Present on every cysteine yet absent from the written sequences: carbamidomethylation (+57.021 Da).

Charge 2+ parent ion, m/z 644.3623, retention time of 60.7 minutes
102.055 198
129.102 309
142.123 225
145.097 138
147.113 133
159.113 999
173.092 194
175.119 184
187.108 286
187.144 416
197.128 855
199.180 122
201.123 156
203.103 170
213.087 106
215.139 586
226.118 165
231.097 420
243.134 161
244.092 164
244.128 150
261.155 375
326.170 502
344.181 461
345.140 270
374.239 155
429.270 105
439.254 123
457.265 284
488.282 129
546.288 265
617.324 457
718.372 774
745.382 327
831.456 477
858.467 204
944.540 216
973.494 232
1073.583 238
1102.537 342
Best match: ITELITAGDINK, very strong, 99%
Mods: none; Elemental formula: C56H98N14O20; Calculated mass: 1286.7082 Da; Matched intensity: 72%; Cleavages seen: 9 of 11; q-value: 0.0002; Order not shown by the fragments: I1-T2, G8-D9
Annotation: 102.055: E immonium, 129.102: y1-H2O, 145.097: TA-CO internal, 147.113: y1, 173.092: TA internal, 187.144: a2, 197.128: b2-H2O, 203.103: TE-CO internal, 213.087: TE-H2O internal, 215.139: b2, 231.097: TE internal, 243.134: EL internal, 244.092: AGD internal, 244.128: y2-NH3, 261.155: y2, 326.170: b3-H2O, 344.181: b3, 345.140: TAGD internal, 374.239: y3, 429.270: a4, 439.254: b4-H2O, 457.265: b4, 546.288: y5, 617.324: y6, 718.372: y7, 831.456: y8, 944.540: y9, 1073.583: y10
Probable second peptide in the scan: SVEDIQEELAR, 2+, precursor 644.82. Ions: 175.119: y1, 187.108: b2, 488.282: y4, 745.382: y6, 858.467: y7, 973.494: y8, 1102.537: y9

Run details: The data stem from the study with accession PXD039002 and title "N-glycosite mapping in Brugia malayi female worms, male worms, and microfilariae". The sample analysed here came from Brugia malayi. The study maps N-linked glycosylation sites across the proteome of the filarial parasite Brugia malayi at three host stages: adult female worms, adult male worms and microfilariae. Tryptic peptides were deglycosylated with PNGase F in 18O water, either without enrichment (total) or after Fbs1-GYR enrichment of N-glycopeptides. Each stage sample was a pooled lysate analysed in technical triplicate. Experimental condition: material: microfilariae; time: microfilariae; treatment: PNGase F deglycosylation in 18O water; extract: total tryptic peptides (no enrichment). Cleaved with trypsin. Fragmentation was carried out by HCD, with Q Exactive as the instrument.